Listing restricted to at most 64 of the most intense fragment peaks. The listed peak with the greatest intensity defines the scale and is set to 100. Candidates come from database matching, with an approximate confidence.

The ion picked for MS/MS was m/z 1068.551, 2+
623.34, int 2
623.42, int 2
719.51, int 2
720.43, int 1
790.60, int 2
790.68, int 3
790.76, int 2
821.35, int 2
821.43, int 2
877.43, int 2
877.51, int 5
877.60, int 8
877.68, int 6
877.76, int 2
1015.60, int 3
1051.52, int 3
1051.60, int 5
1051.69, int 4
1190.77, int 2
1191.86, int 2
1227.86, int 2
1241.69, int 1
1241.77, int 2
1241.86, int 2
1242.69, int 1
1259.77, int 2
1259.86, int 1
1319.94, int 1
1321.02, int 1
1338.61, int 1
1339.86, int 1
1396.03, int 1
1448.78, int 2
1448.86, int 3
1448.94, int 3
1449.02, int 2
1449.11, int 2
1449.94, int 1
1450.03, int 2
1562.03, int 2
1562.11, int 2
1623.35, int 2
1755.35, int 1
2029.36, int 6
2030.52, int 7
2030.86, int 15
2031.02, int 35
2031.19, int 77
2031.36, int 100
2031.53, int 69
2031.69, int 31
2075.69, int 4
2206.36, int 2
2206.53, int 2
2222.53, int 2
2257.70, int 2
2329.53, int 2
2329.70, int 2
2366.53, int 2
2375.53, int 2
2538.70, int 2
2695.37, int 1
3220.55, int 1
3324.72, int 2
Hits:
1. TDSGLTIEQ[Deamidated]SLISATATIGEK [0.85]
Chemical formula: C90H154N22O37
Matched intensity: 5%
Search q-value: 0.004
Protein match: Elongation factor Ts (tsf, P61335)
Residues the ladder does not order: T1-I7, E8-I12, T15-K21
Peak identities: 719.51 y7 | 790.68 y8 | 877.60 y9 | 1448.86 y14 | 1259.77 b12 | 1015.60 b10-H2O | 1241.86 b12-H2O

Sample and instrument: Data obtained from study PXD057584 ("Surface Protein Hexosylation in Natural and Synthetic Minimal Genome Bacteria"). The study's record names Mycoplasmoides genitalium G37 and Mycoplasma mycoides subsp. capri str. GM12. The sample: strain: JCVI-Syn3A; material: membrane-enriched cell fraction; genotype: synthetic minimal genome; medium: SP4 medium with 3 mg/mL maltose; time: stationary phase; extract: trypsin/Lys-C digest, C18 cleanup. The protease used was trypsin. These spectra were measured on LTQ Orbitrap Velos Pro. Fragment tolerance: 0.5 m/z.